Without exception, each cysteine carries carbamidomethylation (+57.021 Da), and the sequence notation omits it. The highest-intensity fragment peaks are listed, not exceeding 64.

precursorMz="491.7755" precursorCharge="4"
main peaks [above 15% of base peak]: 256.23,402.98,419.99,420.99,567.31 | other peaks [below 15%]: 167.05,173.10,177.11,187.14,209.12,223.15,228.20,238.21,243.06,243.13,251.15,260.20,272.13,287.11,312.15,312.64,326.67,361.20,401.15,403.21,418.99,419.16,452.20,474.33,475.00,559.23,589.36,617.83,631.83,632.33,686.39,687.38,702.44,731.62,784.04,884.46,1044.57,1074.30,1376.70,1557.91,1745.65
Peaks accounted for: y2 at 260.20, y3 2+ at 187.14, y4 at 474.33, y5 at 589.36, y6 at 702.44, b2 at 251.15, b10 2+ at 567.31, b11 2+ at 631.83, b3-H2O at 361.20, a2 at 223.15, b11 2+ isotope at 632.33
Peptide matches:
  HLQLAIRGDEELDTLIK (0.90)
Formula: C86H146N24O28; Precursor error: -0.5 ppm; Backbone bonds with an ion: 7 of 16; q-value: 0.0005; Neutral mass: 1963.073 Da

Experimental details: Species sampled: Nicotiana benthamiana. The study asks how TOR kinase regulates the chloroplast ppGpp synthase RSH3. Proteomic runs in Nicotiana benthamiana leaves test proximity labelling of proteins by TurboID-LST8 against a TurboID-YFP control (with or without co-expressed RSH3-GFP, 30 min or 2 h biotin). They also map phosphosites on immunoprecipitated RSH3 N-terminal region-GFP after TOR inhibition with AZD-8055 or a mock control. Recorded for this sample: material: leaf. Enzymatic digestion was performed using trypsin. Fragmentation by HCD; spectra measured on Q Exactive.